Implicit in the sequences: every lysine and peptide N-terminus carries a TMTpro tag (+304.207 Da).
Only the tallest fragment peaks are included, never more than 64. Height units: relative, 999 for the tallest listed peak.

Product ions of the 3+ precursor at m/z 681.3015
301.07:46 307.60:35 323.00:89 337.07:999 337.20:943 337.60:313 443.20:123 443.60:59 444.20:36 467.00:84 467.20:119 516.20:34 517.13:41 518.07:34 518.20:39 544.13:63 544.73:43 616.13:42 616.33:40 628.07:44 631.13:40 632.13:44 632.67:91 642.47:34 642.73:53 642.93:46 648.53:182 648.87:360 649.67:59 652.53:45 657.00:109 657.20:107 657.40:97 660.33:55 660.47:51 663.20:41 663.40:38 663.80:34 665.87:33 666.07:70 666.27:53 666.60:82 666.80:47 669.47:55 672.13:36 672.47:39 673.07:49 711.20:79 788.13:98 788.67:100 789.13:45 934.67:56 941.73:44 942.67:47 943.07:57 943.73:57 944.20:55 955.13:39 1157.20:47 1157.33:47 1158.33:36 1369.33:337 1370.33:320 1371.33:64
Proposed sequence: RPDPDSDEDEDYER
Reliability: 90%
Calculated mass: 2040.8833 Da; Precursor mass error: -0.3 ppm; Share of listed intensity explained: 37%; Bonds covered: 5 of 13; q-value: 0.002
Identified fragments: 337.07 [b(3)^2]; 443.20 [b(5)^2]; 467.20 [y(3)]; 544.13 [b(7)^2]; 657.00 [b(9)-H2O^2]; 666.60 [b(9)^2]; 711.20 [y(5)]; 788.67 [b(11)^2]; 955.13 [y(7)]; 1157.33 [y(9)]; 1158.33 [y(9) isotope]; 1369.33 [y(11)]; 1370.33 [y(11) isotope]

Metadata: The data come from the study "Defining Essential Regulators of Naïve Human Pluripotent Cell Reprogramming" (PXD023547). The specimen is from Homo sapiens. Conditions of this sample: material: pluripotent stem cell chromatin; extract: anti-PCGF3+5 chromatin immunoprecipitation (RIME). Enzyme: trypsin. Acquisition details: instrument Orbitrap Fusion Lumos, fragmentation CID. Expect fragment mass errors of up to 0.5 m/z.